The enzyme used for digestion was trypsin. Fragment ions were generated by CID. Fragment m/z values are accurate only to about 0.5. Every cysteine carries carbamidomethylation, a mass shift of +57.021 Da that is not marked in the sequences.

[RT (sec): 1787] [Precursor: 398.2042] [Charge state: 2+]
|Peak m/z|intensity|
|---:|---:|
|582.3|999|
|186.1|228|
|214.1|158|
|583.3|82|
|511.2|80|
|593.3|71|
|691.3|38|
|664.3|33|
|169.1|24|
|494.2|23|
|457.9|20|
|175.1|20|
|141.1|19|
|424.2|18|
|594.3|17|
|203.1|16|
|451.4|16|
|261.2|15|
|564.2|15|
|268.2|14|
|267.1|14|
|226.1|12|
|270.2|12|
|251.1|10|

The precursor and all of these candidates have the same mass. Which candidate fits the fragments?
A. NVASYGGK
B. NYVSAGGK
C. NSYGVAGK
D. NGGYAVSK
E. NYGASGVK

Selected: A, NVASYGGK. Looking at matched b and y ions, we get 5 for A, 1 for B, 1 for C, 1 for D and 0 for E.

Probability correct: 99%
Interpreted peaks: 261.2 [y_3], 511.2 [y_5], 582.3 [y_6], 214.1 [b_2], 494.2 [y_5-NH3], 664.3 [y_7-NH3], 186.1 [a_2 or y_2-H2O], 583.3 [y_6 13C]